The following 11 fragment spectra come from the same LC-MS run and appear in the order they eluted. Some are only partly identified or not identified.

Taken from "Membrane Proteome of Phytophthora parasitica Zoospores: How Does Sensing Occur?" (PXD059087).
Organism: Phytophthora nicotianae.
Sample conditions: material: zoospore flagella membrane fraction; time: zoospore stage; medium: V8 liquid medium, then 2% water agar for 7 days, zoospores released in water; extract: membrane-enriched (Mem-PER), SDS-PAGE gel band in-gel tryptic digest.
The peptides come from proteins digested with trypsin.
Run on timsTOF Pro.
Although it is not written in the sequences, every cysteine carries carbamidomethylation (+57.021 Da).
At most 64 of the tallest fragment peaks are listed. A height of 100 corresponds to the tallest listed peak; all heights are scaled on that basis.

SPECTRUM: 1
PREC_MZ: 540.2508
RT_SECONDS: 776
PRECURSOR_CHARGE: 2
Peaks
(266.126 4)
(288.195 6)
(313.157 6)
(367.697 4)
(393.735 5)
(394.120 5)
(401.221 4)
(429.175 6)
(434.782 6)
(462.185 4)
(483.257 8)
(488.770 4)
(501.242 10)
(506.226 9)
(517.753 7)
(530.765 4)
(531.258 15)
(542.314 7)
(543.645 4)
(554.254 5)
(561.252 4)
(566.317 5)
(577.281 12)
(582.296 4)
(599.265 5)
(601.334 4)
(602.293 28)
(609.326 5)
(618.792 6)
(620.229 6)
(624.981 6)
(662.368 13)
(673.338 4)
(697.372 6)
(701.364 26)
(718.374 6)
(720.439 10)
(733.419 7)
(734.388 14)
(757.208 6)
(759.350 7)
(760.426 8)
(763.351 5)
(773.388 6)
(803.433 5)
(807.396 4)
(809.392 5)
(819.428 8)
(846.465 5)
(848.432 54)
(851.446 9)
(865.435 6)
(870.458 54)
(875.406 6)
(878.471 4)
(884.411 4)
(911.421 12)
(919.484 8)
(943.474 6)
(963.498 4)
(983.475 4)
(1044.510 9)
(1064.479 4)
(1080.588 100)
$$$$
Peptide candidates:
- CAFVTPDNR, probability 70%
Assigned peaks:
ion	m/z
y7	848.432
y5	602.293
y6	701.364
y4	501.242
b5-H2O	561.252

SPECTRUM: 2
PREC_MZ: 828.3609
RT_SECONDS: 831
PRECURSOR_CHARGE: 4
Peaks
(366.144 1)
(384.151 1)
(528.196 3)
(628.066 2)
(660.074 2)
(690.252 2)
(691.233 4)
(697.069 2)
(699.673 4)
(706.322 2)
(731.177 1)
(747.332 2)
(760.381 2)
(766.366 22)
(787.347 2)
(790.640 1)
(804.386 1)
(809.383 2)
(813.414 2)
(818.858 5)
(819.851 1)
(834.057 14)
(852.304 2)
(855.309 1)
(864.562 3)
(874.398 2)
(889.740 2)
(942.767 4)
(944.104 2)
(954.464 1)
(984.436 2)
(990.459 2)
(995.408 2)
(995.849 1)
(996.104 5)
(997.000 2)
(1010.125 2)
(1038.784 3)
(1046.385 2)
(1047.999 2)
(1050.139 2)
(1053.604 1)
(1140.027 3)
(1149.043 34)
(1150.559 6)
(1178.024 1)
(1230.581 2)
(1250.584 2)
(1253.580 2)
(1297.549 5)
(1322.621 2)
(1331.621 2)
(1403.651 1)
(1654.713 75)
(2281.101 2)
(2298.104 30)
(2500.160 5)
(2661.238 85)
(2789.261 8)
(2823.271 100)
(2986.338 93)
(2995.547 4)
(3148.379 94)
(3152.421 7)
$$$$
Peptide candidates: no confident match

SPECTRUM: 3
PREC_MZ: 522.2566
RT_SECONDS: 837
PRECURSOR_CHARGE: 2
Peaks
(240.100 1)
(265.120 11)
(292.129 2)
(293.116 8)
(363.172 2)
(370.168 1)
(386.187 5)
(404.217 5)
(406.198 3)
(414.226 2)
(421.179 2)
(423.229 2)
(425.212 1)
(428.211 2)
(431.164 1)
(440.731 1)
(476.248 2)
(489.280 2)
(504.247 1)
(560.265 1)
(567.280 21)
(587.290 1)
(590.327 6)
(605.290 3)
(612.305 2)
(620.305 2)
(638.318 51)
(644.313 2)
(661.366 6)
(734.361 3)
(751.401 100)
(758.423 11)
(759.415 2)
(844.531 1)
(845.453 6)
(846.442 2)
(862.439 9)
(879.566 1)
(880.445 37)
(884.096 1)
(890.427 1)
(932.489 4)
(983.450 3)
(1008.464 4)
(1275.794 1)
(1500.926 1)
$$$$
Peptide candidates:
- YELAYQEK, probability 90%
Assigned peaks:
ion	m/z
y6	751.401
y5	638.318
y7	880.445
y4	567.280
a2	265.120
y7-H2O	862.439
b2	293.116
y3	404.217
b3	406.198
int YQ	292.129
y5-H2O	620.305
y7²⁺	440.731

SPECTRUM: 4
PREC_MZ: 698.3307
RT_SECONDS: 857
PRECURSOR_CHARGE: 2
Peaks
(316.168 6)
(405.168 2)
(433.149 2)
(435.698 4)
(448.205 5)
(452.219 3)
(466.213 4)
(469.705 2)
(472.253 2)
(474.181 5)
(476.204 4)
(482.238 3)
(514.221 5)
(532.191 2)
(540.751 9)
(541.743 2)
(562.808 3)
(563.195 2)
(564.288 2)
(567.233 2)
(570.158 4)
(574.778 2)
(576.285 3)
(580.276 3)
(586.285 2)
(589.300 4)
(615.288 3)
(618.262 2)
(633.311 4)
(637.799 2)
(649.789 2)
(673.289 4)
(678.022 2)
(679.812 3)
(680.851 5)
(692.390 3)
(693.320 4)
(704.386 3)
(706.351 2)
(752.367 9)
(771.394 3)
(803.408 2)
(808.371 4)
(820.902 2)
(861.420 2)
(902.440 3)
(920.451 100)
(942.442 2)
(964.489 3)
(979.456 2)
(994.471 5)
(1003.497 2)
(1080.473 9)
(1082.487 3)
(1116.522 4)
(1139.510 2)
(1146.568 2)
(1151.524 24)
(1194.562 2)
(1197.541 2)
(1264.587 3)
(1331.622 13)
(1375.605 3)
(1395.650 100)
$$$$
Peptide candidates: no reliable match

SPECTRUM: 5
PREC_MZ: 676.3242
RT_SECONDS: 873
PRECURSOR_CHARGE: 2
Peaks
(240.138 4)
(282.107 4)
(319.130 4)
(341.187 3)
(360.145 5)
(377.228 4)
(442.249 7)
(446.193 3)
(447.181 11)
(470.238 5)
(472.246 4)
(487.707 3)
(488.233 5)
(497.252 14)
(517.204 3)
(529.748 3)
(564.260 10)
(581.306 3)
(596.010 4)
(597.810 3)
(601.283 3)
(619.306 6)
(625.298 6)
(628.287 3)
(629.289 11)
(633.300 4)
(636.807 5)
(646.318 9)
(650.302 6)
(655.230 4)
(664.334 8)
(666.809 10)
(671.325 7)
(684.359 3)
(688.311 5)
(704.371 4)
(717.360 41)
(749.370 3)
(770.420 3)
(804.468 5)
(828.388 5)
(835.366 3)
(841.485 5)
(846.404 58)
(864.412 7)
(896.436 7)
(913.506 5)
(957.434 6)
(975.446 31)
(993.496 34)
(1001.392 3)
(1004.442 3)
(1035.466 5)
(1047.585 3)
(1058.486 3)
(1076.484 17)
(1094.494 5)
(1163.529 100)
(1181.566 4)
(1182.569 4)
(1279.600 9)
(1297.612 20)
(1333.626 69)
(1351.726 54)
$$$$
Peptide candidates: unidentified

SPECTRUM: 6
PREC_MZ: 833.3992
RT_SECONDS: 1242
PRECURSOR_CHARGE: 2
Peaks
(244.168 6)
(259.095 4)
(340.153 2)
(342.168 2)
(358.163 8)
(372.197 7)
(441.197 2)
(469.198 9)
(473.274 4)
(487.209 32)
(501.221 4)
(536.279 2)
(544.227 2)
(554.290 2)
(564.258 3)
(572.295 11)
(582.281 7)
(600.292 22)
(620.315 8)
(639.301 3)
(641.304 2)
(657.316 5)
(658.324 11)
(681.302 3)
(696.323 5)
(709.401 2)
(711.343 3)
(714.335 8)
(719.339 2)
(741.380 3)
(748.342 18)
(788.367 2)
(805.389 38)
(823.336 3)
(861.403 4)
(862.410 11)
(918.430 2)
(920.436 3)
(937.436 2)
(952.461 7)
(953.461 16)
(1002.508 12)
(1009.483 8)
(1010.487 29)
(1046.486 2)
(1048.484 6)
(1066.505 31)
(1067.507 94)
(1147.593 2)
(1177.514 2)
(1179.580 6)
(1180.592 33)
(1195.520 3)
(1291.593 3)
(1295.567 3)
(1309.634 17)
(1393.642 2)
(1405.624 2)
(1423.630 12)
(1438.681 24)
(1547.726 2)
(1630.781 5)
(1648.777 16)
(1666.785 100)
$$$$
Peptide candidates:
- EVEEIGGFGQM[Oxidation]TQPK, probability 99%
Assigned peaks:
ion	m/z
y7	805.389
b4	487.209
y10	1066.505
b5	600.292
y10-CH4SO	1002.508
a5	572.295
b4-H2O	469.198
y9	1009.483
b7	714.335
y5	620.315
b3	358.163
y8	952.461
b5-H2O	582.281
y10-H2O	1048.484
y11	1179.580
y2	244.168
b7-H2O	696.323
b6	657.316
y4	473.274
b8	861.403
b6-H2O	639.301
y13²⁺	719.339
b9	918.430
y7-NH3	788.367
b3-H2O	340.153
b10	1046.486

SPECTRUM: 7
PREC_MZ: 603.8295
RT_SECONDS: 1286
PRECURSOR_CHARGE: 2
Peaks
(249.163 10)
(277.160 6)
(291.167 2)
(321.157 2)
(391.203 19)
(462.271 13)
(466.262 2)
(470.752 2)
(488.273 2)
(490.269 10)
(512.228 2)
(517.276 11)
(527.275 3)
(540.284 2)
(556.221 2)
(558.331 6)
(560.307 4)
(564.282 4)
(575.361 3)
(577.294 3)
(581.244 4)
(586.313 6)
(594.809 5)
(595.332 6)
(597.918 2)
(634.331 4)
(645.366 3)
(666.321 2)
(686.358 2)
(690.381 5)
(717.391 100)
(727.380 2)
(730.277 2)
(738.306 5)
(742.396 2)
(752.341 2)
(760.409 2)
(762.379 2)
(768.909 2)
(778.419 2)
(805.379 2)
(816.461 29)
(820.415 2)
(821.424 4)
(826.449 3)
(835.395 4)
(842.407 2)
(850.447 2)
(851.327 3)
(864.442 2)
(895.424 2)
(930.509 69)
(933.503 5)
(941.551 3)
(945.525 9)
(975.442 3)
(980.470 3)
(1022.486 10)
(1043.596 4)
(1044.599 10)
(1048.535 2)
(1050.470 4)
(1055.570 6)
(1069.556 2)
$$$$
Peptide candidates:
- YLNVISPSTGR, probability 99%
Assigned peaks:
ion	m/z
y7	717.391
y9	930.509
y8	816.461
b3	391.203
a4	462.271
y5	517.276
b4	490.269
a2	249.163
b2	277.160
b6	690.381
y10	1043.596

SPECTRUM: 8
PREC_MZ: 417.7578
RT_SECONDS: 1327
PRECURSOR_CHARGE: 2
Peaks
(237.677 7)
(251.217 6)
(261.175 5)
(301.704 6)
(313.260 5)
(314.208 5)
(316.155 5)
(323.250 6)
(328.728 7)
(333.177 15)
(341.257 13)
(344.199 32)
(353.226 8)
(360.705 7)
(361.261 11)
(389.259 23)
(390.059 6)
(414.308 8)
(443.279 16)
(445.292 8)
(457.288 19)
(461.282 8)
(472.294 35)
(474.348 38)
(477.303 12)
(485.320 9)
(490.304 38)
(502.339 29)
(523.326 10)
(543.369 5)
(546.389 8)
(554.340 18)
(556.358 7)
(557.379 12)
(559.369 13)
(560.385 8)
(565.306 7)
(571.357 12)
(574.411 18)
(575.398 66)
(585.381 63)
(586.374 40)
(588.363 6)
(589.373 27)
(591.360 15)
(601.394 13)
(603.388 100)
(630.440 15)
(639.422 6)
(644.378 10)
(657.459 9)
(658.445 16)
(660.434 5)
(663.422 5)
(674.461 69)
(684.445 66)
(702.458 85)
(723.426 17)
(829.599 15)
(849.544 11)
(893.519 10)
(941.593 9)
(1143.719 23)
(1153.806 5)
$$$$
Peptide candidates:
- KIFITVN, probability 45%
- KLFLTVN, probability 5%
These differ only by I and L, which have the same mass.
Assigned peaks (top candidate):
ion	m/z
b5	603.388
b6	702.458
a6	674.461
b6-H2O	684.445
b5-H2O	585.381
a4	474.348
b4	502.339
b3	389.259
y3	333.177
a3	361.261
b4-NH3	485.320
y3-NH3	316.155
int ITV	314.208

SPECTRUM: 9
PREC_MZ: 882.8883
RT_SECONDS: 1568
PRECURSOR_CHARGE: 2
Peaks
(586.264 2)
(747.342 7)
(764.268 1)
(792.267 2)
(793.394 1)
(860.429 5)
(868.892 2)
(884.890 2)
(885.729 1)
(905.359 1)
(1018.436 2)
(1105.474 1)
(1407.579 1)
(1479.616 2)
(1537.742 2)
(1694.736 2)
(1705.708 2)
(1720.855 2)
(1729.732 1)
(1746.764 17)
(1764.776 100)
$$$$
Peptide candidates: none found

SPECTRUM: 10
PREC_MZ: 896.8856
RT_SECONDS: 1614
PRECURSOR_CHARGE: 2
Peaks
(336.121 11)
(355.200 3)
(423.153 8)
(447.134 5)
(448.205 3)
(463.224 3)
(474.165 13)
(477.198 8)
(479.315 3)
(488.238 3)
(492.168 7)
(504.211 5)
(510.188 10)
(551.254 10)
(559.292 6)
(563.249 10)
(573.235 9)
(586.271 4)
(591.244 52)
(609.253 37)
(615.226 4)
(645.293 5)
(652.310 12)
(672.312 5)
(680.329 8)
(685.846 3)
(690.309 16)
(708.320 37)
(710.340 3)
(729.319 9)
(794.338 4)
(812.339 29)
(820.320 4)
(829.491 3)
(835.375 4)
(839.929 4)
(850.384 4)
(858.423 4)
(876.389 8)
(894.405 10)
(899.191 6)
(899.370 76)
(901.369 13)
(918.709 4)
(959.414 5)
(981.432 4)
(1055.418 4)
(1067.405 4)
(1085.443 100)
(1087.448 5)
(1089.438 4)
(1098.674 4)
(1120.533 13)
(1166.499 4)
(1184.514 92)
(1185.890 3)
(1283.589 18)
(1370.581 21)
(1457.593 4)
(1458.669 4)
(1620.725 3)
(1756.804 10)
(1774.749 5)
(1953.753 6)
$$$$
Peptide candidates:
- DGYSSVVWSCTADM[Oxidation]AK, probability 99%
Assigned peaks:
ion	m/z
y9	1085.443
y10	1184.514
y8	899.370
b6-H2O	591.244
b6	609.253
b7	708.320
y7	812.339
y12	1370.581
y11	1283.589
b7-H2O	690.309
y6	652.310
b3	336.121
y5	551.254
b5	510.188
b8	894.405
y13²⁺	729.319
b4	423.153
a7	680.329
b8-H2O	876.389
b5-H2O	492.168
b9	981.432
y10-H2O	1166.499
y14	1620.725

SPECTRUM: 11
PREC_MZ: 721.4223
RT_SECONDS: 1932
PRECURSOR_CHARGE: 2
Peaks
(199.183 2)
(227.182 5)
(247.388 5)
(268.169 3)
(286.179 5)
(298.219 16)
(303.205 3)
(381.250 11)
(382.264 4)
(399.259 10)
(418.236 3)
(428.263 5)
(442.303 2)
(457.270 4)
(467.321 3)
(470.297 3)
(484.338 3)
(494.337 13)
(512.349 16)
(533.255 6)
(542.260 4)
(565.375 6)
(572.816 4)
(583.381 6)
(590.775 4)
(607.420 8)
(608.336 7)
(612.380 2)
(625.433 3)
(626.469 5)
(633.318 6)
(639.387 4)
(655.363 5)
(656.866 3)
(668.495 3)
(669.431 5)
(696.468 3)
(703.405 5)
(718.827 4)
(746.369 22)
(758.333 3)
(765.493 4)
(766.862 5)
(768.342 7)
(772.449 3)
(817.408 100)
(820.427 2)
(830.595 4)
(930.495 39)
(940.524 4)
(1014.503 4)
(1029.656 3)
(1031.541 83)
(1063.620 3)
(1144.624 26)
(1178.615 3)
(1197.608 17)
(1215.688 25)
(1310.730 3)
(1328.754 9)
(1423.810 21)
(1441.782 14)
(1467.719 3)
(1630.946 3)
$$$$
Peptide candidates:
- ILALTIANVDAAEK, probability 99%
Assigned peaks:
ion	m/z
y8	817.408
y10	1031.541
y9	930.495
y11	1144.624
y7	746.369
b5	512.349
b5-H2O	494.337
int LALT	399.259
y13	1328.754
b6-H2O	607.420
y12²⁺	608.336
y5	533.255
int ALT	286.179
y11²⁺	572.816
y10-NH3	1014.503
int ALT-H2O	268.169
b6	625.433
y13-H2O	1310.730
y4	418.236
b7	696.468
a2	199.183